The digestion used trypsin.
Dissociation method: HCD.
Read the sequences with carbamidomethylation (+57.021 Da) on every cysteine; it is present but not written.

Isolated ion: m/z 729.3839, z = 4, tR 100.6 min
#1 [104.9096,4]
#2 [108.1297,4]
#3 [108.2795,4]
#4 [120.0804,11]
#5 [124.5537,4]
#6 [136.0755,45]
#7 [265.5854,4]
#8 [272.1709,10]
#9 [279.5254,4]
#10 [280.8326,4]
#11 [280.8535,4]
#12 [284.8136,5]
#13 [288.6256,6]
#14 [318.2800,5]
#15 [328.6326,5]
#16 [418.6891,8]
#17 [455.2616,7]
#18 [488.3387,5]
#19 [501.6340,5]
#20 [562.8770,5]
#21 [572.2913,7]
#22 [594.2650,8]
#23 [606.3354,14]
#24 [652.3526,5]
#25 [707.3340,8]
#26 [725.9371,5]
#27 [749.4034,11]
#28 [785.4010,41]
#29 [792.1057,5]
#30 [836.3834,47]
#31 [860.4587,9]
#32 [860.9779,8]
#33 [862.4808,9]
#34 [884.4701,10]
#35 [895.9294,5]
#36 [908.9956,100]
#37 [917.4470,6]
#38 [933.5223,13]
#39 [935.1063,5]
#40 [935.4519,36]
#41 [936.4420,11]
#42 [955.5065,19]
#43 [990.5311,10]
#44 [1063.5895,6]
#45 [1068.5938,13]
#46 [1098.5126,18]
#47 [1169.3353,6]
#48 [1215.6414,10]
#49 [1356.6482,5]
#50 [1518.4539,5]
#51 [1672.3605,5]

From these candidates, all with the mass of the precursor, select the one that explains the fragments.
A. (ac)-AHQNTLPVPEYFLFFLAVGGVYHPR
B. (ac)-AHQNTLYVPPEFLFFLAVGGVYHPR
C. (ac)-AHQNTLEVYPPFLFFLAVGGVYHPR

C
Number of matched b and y ions: 9 for A, 9 for B and 16 for C.

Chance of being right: 99%
Ion assignments:
- y16^2, 908.9956
- b7, 836.3834
- imm. Y, 136.0755
- y7, 785.4010
- b8, 935.4519
- y9, 955.5065
- b9, 1098.5126
- y16^3, 606.3354
- y10, 1068.5938
- internal-PPFLFF, 749.4034
- imm. F, 120.0804
- y17^2, 990.5311
- y11, 1215.6414
- y2, 272.1709
- y8, 884.4701
- y15^2, 860.4587
- b6, 707.3340
- b5, 594.2650
- y4, 572.2913
- internal-PPFL, 455.2616
- b8-H2O, 917.4470
- b5-H2O^2, 288.6256